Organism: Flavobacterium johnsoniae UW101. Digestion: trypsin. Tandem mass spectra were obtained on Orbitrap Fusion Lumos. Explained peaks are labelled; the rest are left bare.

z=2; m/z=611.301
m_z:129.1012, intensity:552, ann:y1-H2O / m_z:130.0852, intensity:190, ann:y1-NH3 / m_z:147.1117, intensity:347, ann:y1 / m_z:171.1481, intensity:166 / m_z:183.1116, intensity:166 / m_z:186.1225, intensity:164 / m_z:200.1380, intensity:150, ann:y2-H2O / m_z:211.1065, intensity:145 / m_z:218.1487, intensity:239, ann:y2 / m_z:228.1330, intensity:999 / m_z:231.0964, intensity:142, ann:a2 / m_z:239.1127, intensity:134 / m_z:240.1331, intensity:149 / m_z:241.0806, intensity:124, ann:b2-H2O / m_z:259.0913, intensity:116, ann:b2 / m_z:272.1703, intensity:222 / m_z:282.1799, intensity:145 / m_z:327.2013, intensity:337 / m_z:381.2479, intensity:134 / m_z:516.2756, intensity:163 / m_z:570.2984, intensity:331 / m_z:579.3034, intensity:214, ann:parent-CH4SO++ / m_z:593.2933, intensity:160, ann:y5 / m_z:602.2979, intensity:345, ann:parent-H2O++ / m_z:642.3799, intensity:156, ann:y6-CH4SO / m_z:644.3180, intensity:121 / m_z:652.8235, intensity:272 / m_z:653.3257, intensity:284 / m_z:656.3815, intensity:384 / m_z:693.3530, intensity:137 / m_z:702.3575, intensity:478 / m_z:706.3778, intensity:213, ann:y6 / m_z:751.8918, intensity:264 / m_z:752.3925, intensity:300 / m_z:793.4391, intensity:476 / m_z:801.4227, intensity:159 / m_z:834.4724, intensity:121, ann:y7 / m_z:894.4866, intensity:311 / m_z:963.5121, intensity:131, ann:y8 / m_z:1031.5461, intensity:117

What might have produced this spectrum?
EEEKLM(+15.99)EVAK
Conf.: 99%

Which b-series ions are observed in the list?
b2.

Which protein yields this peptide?
Transcriptional regulator, XRE family (Fjoh_3720, A5FDI5), residues 49 to 58.